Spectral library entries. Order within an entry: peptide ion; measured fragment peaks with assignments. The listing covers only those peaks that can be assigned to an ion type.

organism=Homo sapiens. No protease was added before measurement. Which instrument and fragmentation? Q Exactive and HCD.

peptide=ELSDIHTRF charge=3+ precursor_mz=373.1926
120.081:511 (immonium F);
215.139:189 (a(2));
225.123:127 (b(2)-18);
271.645:151 (y(4)-18^2);
280.650:755 (y(4)^2);
328.187:138 (y(5)-18^2);
337.192:544 (y(5)^2);
394.705:241 (y(6)^2);
423.235:559 (y(3));
429.216:200 (y(7)-18^2);
438.222:999 (y(7)^2);
560.293:840 (y(4));
673.377:202 (y(5))
Certainty: confident, 99%